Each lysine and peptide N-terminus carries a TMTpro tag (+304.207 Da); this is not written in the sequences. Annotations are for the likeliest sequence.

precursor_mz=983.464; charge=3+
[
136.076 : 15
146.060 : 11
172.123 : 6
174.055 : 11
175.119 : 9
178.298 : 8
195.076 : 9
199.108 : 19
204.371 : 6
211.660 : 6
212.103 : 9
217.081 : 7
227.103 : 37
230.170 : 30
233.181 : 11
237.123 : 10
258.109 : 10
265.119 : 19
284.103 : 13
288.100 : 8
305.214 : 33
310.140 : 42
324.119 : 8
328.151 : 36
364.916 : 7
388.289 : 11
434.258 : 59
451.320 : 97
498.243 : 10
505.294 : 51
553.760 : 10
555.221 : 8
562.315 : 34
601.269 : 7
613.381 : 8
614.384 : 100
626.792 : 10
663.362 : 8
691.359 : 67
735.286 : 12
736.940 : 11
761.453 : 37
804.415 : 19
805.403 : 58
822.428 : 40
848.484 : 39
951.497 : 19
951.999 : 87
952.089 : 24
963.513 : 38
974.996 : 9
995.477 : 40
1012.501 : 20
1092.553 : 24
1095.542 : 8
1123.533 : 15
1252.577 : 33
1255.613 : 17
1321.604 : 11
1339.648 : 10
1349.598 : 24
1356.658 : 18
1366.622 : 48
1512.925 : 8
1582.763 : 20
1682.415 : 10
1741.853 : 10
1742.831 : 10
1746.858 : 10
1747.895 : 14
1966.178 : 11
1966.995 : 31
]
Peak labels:
451.320,y1+
614.384,y2+
761.453,y3+
848.484,y4+
963.513,y5+
1092.553,y6+
1255.613,y7+
1356.658,y8+
1582.763,y10+
434.258,b1+
505.294,b2+
562.315,b3+
691.359,b4+
805.403,b5+
995.477,b6+
1123.533,b7+
1252.577,b8+
1366.622,b9+
1339.648,y8-NH3+
1349.598,b9-NH3+
663.362,a4+
1095.542,a7+
199.108,PE-CO internal
212.103,NP internal
227.103,PE internal
237.123,TY-CO internal
258.109,QE internal
265.119,TY internal
310.140,PET-H2O internal
328.151,PET internal
735.286,PETYED internal
136.076,Y immonium
305.214,tag ion
Call: EAGENW[+3.9949]QENPETYEDSFYK
Conf.: probable, 90%
PTMs: oxidation to kynurenine on W6 | Formula: C118[13C]14H188N26[15N]4O46 | Explained intensity: 66% | Bond coverage: 17 of 18 | Measured neutral mass: 2947.370 Da | Residues the ladder does not order: P10-E11

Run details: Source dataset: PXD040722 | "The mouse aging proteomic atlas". Sampled organism(s): Mus musculus. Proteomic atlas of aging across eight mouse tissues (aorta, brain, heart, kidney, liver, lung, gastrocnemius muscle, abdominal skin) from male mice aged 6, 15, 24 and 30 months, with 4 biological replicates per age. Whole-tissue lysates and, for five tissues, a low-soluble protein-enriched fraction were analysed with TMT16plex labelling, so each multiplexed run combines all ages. The proteins were cleaved with trypsin. Mass spectrometer used: Orbitrap Fusion Lumos.